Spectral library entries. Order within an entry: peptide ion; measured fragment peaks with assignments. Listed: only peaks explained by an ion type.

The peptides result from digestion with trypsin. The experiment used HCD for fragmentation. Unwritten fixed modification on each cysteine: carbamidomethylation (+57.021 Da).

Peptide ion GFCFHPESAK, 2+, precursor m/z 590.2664
147.112 27 y1
177.102 46 a2
205.097 9 b2
305.181 18 y3
314.134 6 int(PES)
365.127 20 b3
445.168 7 int(CFH)
488.222 9 y8++
531.278 100 y5
668.337 24 y6
815.406 23 y7
975.434 24 y8
Certainty: confident, 99%

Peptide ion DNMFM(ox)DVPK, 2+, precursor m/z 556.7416
147.113 25 y1
169.133 4 int(VP-CO)
197.128 8 int(VP)
202.082 15 a2
212.066 11 b2-H2O
213.050 17 b2-NH3
226.155 19 y2-H2O
230.077 66 b2
244.165 100 y2
263.070 13 int(M(ox)D)
295.112 3 int(FM(ox))
343.235 11 y3
344.091 16 b3-NH3
361.117 3 b3
362.138 11 int(M(ox)DV)
410.135 16 int(FM(ox)D)
458.262 8 y4
509.208 9 int(FM(ox)DV)
541.180 10 int(MFM(ox)D)
541.298 8 y5-CH4SO
605.299 18 y5
688.368 17 y6-CH4SO
752.363 34 y6
819.409 8 y7-CH4SO
Certainty: confident, 99%

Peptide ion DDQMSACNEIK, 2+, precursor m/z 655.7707
147.113 22 y1
159.076 4 int(SA)
203.065 22 a2
231.060 41 b2
244.092 17 int(DQ)
260.196 20 y2
275.081 3 int(CN)
319.107 3 int(SAC)
341.107 14 b3-H2O
342.092 5 b3-NH3
357.175 3 int(NEI)
359.119 65 b3
389.238 4 y3
404.124 19 int(CNE)
475.162 7 int(ACNE)
503.282 7 y4
531.737 11 y9-H2O++
663.309 33 y5
734.348 40 y6
821.381 100 y7
952.417 51 y8
1063.454 7 y9-NH3
Certainty: confident, 99%

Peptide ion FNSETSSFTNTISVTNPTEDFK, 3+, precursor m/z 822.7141
147.112 14 y1
159.112 6 int(SV-CO)
169.097 9 int(SV-H2O)
187.107 6 int(SV)
201.123 11 int(IS)
216.098 17 int(TN)
245.092 5 b2-NH3
262.119 29 b2
294.181 17 y2
349.151 5 b3
409.207 16 y3
443.177 23 int(PTED)
538.252 5 y4
639.293 4 y5
736.349 73 y6
850.389 32 y7
951.436 46 y8
1050.503 14 y9
1119.526 11 y10-H2O
1137.542 100 y10
1198.495 5 b11-H2O
1250.622 13 y11
Certainty: confident, 99%

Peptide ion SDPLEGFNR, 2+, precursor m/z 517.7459
175.071 10 a2
175.119 7 y1
183.149 51 int(PL-CO)
203.066 8 b2
211.144 26 int(PL)
243.134 2 int(LE)
272.132 2 y2-NH3
300.119 7 b3
300.154 2 int(LEG)
340.187 9 int(PLE)
416.719 43 y7++
436.231 3 y3
476.227 3 y4-NH3
493.251 54 y4
604.280 12 y5-H2O
622.293 100 y5
735.378 60 y6
815.410 3 y7-NH3
832.433 36 y7
Certainty: fairly confident, 90%